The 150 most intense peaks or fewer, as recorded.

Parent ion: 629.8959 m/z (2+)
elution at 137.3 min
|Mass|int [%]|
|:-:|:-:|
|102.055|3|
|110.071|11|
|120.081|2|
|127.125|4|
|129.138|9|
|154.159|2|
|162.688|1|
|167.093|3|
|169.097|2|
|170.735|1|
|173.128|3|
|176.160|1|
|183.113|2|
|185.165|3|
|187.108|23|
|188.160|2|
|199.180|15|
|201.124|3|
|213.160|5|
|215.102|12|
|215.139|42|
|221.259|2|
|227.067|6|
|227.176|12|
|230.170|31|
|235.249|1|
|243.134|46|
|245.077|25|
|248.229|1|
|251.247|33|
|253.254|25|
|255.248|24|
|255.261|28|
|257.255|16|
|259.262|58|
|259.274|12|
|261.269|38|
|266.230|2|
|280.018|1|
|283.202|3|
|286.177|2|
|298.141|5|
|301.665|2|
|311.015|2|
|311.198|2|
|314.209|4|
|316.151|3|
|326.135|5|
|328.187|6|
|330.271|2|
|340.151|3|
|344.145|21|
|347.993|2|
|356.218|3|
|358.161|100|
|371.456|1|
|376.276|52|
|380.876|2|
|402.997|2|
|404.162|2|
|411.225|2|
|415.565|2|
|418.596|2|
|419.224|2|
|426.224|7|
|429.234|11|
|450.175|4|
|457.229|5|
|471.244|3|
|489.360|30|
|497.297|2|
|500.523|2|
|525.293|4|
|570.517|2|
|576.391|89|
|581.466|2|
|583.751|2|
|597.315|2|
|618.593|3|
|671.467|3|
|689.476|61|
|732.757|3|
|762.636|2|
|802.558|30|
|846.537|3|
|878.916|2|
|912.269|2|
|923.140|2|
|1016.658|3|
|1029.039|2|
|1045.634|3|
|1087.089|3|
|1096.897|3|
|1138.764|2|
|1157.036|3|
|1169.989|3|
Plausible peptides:
* LEDVLLSLK[TMT6plex] [near certain, 99%]
Modifications: a TMT 6/10/11-plex tag on K9
Matched intensity: 64%
Bond coverage: 7 of 8
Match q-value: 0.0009
Measured neutral mass: 1257.777 Da
Residues the ladder does not order: L1-E2
Explained peaks: 376.276 -> y1, 489.360 -> y2, 576.391 -> y3, 689.476 -> y4, 802.558 -> y5, 1016.658 -> y7, 243.134 -> b2, 358.161 -> b3, 457.229 -> b4, 671.467 -> y4-H2O, 340.151 -> b3-H2O, 215.139 -> a2, 429.234 -> a4, 173.128 -> int LS-CO, 183.113 -> int LS-H2O, 185.165 -> int VL-CO, 187.108 -> int DV-CO, 199.180 -> int LL-CO, 201.124 -> int LS, 213.160 -> int VL, 215.102 -> int DV, 227.067 -> int ED-H2O, 227.176 -> int LL, 245.077 -> int ED, 314.209 -> int LLS, 326.135 -> int EDV-H2O, 328.187 -> int DVL, 344.145 -> int EDV, 102.055 -> immonium E, 230.170 -> tag ion, 127.125 -> reporter ion, 129.138 -> reporter ion

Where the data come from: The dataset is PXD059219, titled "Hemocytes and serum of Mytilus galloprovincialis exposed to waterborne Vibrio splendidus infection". Material from Mytilus galloprovincialis was analysed. The peptides come from proteins digested with trypsin. Data acquired on LTQ Orbitrap Elite.